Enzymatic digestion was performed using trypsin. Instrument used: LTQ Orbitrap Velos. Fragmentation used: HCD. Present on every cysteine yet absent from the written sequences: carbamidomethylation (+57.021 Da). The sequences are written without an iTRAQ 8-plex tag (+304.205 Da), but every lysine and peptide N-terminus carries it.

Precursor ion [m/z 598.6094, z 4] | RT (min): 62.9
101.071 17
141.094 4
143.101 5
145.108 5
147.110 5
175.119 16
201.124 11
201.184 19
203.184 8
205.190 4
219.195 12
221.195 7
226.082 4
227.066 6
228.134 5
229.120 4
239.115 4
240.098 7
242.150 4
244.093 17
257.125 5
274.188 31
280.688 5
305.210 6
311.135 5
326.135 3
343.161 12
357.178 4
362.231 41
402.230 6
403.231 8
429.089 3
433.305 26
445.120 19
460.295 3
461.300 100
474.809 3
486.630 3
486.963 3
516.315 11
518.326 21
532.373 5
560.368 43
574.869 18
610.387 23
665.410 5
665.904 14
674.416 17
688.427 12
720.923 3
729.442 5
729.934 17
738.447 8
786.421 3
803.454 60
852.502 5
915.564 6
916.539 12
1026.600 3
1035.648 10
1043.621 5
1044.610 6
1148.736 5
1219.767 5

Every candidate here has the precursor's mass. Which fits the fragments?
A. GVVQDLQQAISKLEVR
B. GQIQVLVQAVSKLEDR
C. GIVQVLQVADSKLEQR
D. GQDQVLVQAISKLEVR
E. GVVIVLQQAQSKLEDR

A; GVVQDLQQAISKLEVR. The matched b and y ions number 21 for A, 2 for B, 2 for C, 14 for D and 5 for E.

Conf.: near certain, 99%
Fragment annotation: 175.119: y1; 274.188: y2; 403.231: y3; 516.315: y4; 474.809: y5^2; 1035.648: y6; 518.326: y6^2; 1148.736: y7; 574.869: y7^2; 1219.767: y8; 610.387: y8^2; 674.416: y9^2; 738.447: y10^2; 852.502: y12^2; 362.231: b1; 461.300: b2; 560.368: b3; 688.427: b4; 803.454: b5; 916.539: b6; 1044.610: b7; 665.410: y9-H2O^2; 665.904: y9-NH3^2; 729.442: y10-H2O^2; 729.934: y10-NH3^2; 786.421: b5-NH3; 1026.600: b7-H2O; 433.305: a2; 532.373: a3; 201.124: internal IS; 228.134: internal VQ; 229.120: internal DL; 242.150: internal LQ; 244.093: internal QD; 257.125: internal QQ; 343.161: internal VQD; 357.178: internal QDL; 101.071: Q immonium; 305.210: intact tag